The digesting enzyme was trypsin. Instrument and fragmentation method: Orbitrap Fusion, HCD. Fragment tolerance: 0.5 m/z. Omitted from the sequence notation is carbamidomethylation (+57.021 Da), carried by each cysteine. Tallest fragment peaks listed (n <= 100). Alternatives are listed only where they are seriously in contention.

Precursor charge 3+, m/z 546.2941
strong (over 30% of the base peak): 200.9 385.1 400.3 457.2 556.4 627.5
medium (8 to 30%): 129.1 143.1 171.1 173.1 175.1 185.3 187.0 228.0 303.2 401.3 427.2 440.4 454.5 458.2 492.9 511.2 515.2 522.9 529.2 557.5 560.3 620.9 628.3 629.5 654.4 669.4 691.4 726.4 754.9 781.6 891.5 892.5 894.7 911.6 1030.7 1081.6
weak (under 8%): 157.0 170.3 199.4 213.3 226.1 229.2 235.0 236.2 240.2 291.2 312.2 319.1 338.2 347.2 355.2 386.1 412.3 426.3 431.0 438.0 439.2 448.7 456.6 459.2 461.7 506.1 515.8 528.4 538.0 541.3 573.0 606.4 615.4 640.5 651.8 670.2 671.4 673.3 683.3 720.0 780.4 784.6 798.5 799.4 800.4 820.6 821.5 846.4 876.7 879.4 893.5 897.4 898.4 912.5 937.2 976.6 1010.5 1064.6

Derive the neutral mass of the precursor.
Evaluating 3 × (m/z − 1.00728) gives 1635.860 Da.

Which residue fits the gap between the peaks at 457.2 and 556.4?
Gap: 99.2 | Match: valine (V) | Residue mass: 99.1

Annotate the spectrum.
175.1 (y1 +R) | 303.2 (y3 +GA) | 400.3 (y4 +P) | 200.9 (y4^2) | 457.2 (y5 +G) | 556.4 (y6 +V) | 627.5 (y7 +A) | 726.4 (y8 +V) | 754.9 (y15^2) | 669.4 (b6) | 798.5 (b7 +E) | 911.6 (b8 +I) | 1081.6 (b10 +VA) | 541.3 (b10^2) | 240.2 (b2-H2O) | 338.2 (b3-NH3) | 780.4 (b7-H2O) | 401.3 (y4 13C) | 458.2 (y5 13C) | 628.3 (y7 13C) | 912.5 (b8 13C)

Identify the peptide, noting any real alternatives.
* EKPQEGEIVAVGPGAR	0.99

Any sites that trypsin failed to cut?
Missed sites: 0.

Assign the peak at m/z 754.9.
mz=754.9; ion=y15^2; description=the last 15 residues (KPQEGEIVAVGPGAR), charge 2+